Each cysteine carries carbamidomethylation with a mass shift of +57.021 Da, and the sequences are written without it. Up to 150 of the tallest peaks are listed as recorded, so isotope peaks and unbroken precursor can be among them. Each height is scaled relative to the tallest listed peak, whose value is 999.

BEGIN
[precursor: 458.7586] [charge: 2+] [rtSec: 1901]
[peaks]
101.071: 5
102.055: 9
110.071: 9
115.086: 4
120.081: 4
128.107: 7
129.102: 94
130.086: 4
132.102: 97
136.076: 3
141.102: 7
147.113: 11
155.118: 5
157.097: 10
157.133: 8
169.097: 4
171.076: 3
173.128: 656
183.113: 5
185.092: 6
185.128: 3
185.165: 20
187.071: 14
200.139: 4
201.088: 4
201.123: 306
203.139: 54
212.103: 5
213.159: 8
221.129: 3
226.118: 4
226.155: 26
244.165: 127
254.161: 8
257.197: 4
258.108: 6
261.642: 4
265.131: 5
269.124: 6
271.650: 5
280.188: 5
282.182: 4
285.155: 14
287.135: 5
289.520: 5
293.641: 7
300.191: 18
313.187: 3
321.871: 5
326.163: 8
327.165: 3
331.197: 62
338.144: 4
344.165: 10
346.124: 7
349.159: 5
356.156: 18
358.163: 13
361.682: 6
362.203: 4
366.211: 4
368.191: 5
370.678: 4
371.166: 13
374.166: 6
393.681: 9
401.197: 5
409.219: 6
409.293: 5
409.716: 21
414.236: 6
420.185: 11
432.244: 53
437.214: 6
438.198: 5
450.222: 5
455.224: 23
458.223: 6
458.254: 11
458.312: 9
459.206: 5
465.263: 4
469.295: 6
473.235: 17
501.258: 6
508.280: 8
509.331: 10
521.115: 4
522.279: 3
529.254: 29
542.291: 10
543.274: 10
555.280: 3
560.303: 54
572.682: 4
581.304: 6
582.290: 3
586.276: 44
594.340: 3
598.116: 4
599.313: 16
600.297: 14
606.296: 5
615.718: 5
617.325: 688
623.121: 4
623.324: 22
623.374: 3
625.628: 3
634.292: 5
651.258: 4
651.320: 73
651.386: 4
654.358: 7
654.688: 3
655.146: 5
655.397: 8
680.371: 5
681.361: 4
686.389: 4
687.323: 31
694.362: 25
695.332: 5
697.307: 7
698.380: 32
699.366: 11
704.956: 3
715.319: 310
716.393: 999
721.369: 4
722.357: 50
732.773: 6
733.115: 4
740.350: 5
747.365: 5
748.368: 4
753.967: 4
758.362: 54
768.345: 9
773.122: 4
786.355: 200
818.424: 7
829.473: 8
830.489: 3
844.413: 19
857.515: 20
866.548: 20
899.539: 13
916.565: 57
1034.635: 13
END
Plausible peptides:
#1 SLVGQTSPK - very strong
Modifications: none; Calculated mass: 915.5025 Da; Precursor mass error: +0.1 ppm; Cleavages seen: 8 of 8; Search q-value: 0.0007; Source protein: Nucleolar protein 58 (NOP58, Q9Y2X3); Residues: 345-353; Organism: Homo sapiens; Precursor neutral mass: 915.503 Da
Peak assignments:
716.393 y7
617.325 y6
173.128 a2
201.123 b2
244.165 y2
129.102 y1-H2O
331.197 y3
560.303 y5
432.244 y4
698.380 y7-H2O
226.155 y2-H2O
185.165 int(LV-CO)
300.191 b3
599.313 y6-H2O
600.297 y6-NH3
285.155 int(VGQ)
147.113 y1
699.366 y7-NH3
543.274 y5-NH3
157.097 int(VG)
542.291 y5-H2O
213.159 int(LV)
829.473 y8
414.236 y4-H2O
185.092 int(SP)
374.166 int(GQTS)
269.124 int(GQT-H2O)
287.135 int(GQT)
183.113 b2-H2O
101.071 immonium Q
271.650 y5-H2O++
130.086 y1-NH3
282.182 b3-H2O
313.187 y3-H2O

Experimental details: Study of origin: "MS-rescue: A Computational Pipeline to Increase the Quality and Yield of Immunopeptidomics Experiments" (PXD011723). Organism: Homo sapiens. Immunopeptidomics of the Jurkat T-cell leukemia line, in which HLA class I peptides were isolated after cell lysis with different detergents at concentrations above or below their critical micelle concentration. The data serve to test a computational pipeline that refines peptide-spectrum assignment using the HLA allele binding specificities of the cell line. Detergent lysis, W6/32 anti-HLA class I immunoprecipitation, acid elution, reversed-phase prefractionation pooled into two fractions (odd/even), nano-UPLC-MS/MS on Orbitrap Fusion Lumos, unspecific cleavage, label-free. Undigested sample; no protease applied. Mass spectrometer: Orbitrap Fusion Lumos.